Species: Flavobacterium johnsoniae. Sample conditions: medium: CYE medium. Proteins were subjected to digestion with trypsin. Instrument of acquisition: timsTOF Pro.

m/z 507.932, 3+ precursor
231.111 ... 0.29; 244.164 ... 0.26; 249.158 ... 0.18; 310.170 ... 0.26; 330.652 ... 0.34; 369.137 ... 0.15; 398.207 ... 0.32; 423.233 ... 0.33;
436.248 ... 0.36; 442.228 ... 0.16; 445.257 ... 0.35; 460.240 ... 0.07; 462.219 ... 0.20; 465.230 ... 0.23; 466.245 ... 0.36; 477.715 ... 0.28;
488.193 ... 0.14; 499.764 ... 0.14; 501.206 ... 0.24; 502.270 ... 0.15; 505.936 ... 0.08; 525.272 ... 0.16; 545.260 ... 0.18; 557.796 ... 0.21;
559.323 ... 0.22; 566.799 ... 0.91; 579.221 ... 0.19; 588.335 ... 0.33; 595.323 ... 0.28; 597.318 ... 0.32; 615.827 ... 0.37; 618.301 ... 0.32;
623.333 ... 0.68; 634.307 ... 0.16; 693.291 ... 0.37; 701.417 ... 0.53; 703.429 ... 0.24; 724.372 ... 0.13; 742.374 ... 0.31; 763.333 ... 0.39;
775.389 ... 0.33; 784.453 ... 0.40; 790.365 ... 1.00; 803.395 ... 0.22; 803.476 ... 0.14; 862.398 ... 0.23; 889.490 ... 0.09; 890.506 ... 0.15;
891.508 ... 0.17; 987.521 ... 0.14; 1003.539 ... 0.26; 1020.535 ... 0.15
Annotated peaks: y2 = 244.164; y4 = 460.240; y5 = 588.335; y6 = 701.417; y8 = 889.490; y8++ = 445.257; y9 = 1003.539; y9++ = 502.270; y10++ = 566.799; y11++ = 623.333; y4-H2O = 442.228; y7-H2O = 784.453; y8-H2O++ = 436.248; y10-H2O++ = 557.796
Leading candidate: EFIENSTLKESPK, 99%
Theoretical neutral mass: 1520.7722 Da | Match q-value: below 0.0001 | Stretches of unproven order: E1-F2, S6-T7, E10-S11, P12-K13